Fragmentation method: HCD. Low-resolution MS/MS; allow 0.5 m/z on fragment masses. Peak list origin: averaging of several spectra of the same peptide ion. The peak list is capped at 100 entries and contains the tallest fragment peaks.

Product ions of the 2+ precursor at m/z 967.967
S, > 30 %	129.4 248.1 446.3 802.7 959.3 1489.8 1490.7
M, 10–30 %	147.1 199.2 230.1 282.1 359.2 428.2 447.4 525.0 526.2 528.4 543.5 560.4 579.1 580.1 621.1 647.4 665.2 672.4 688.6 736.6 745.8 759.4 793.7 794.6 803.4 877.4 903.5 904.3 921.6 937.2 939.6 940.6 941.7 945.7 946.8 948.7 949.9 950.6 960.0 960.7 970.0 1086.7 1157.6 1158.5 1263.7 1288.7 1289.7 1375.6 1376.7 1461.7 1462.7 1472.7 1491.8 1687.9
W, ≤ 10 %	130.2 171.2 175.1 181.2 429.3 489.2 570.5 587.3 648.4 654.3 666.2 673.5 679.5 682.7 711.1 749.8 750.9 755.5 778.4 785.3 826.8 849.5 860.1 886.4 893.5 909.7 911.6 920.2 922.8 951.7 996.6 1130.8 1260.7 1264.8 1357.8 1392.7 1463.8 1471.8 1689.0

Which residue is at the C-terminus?
The residue is lysine (K).

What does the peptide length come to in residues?
The peptide is 18 residues long.

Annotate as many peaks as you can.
{"y(1)": 147.1, "y(2)": 248.1, "y(4)": 446.3, "y(5)": 560.4, "y(6)": 647.4, "y(7)": 778.4, "y(8)": 849.5, "y(9)": 996.6, "y(12)": 1263.7, "y(15)++": 802.7, "y(16)++": 860.1, "y(17)++": 903.5, "b(6)": 672.4, "b(9)": 939.6, "b(10)": 1086.7, "b(11)": 1157.6, "b(12)": 1288.7, "b(13)": 1375.6, "b(14)": 1489.8, "b(16)": 1687.9, "b(2)-H2O": 199.2, "b(6)-H2O": 654.3, "b(11)-H2O++": 570.5, "b(13)-H2O": 1357.8, "b(14)-H2O": 1471.8, "b(14)-NH3": 1472.7, "a(9)": 911.6, "a(12)": 1260.7, "a(14)": 1461.7, "precursor-H2O++": 959.3, "y(4) 13C": 447.4, "b(6) 13C": 673.5, "y(12) 13C": 1264.8, "b(12) 13C": 1289.7, "b(13) 13C": 1376.7, "b(14) 13C": 1490.7, "b(16) 13C": 1689.0}

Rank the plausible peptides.
ESDSPRPAVFAMSNPTTK
Confidence: 99%